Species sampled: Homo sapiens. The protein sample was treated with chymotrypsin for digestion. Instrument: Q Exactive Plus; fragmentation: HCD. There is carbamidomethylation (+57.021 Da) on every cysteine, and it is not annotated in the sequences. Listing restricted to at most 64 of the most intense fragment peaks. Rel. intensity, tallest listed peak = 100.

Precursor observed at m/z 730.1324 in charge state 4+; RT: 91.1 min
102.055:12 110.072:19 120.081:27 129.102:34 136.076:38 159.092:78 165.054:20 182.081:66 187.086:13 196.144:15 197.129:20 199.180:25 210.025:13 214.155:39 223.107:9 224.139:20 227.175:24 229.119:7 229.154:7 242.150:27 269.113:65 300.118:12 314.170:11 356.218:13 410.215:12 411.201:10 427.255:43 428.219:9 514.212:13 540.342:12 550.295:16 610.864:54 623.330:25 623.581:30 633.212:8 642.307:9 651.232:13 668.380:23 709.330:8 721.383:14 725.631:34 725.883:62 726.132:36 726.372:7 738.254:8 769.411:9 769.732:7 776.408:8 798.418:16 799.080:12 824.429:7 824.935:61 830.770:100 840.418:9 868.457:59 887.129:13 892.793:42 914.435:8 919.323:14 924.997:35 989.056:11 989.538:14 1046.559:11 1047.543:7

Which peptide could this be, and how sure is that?
- QLWPSDVDKLSPTDN(+0.98)LPRGSRAHITL, 98%

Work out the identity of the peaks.
- 110.072: H immonium
- 159.092: W immonium
- 214.155: a2
- 224.139: b2-H2O
- 229.119: internal N(+0.98)L
- 242.150: b2
- 300.118: internal PSD
- 410.215: b3-H2O
- 411.201: b3-NH3
- 514.212: internal PSDVD
- 550.295: y15³⁺
- 610.864: y11²⁺
- 623.330: y23⁴⁺
- 623.581: y23⁴⁺ 13C
- 642.307: internal PSDVDK
- 668.380: y12²⁺
- 709.330: b6-H2O
- 725.631: precursor-H2O⁴⁺
- 725.883: y13²⁺
- 769.411: y21³⁺
- 776.408: y14²⁺
- 798.418: y22³⁺
- 824.935: y15²⁺
- 830.770: y23³⁺
- 868.457: y16²⁺
- 892.793: y24³⁺
- 924.997: y17²⁺
- 989.056: y18²⁺
- 1046.559: y19²⁺